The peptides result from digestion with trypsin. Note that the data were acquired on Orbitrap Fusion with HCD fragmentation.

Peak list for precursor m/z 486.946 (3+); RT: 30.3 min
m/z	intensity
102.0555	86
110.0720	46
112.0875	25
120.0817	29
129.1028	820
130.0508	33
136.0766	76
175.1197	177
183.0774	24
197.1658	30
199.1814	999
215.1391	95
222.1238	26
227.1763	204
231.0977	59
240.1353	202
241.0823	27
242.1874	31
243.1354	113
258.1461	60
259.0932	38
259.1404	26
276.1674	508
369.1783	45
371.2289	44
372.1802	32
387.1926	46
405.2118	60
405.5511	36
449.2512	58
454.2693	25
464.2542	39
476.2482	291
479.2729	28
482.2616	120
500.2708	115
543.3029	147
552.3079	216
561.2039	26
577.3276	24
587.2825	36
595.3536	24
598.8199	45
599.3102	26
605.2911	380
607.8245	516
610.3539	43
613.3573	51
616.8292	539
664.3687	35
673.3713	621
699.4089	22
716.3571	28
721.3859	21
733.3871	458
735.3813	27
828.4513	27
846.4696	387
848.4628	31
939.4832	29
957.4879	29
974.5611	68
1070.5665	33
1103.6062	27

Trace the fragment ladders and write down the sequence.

For the precursor at m/z 486.946 in charge state 3+, the neutral mass is 1457.816 Da.

The y-ion series, read from the C-terminus, with a start of 19.018 (water plus a proton):
y1 175.1197: +156.1019 = R
y2 276.1674: +101.0477 = T
y3 405.2118: +129.0444 = E
y4 476.2482: +71.0364 = A
y5 605.2911: +129.0429 = E
y6 733.3871: +128.0960 = K
y7 846.4696: +113.0825 = L/I
y8 974.5611: +128.0915 = K
y9 1103.6062: +129.0451 = E
From the last y ion to the whole peptide (MH+): 355.22 = an unassigned stretch

b fragments, read from the N-terminus, starting with one proton (1.007):
b2 227.1763: +226.1690 = perhaps L/I + L/I
b? 613.3573: +386.1810 = an unassigned stretch

Between the cleavages of b 227.1763 and y 1103.6062, by the precursor mass: 129.05 = E

That gives <gap 226.1690>EEKLKEAETR; these steps do not settle the rest. L = Leu or Ile.

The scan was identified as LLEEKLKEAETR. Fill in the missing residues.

LL weighs 226.168, for the gap of 226.1690.
Calculated mass 1457.809 Da; observed 1457.816 Da.

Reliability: very high
Annotation: y1 (175.1197); y2 (276.1674); y3 (405.2118); y4 (476.2482); y5 (605.2911); y6 (733.3871); y7 (846.4696); y8 (974.5611); y9 (1103.6062); y9 2+ (552.3079); y10 2+ (616.8292); y11 2+ (673.3713); y11 3+ (449.2512); b2 (227.1763); b5 (613.3573); y2-NH3 (259.1404); y5-H2O (587.2825); y6-NH3 (716.3571); y8-NH3 2+ (479.2729); y9-H2O 2+ (543.3029); y10-H2O 2+ (607.8245); y11-H2O 2+ (664.3687); a2 (199.1814); internal-LE-CO (215.1391); internal-ET (231.0977); internal-EK-H2O (240.1353); internal-EE-H2O (241.0823); internal-KL (242.1874); internal-LE (243.1354); internal-EK (258.1461); internal-EE (259.0932); internal-EKL (371.2289); internal-LEE (372.1802); internal-LEEK (500.2708); imm E (102.0555); imm R-NH3 (112.0875)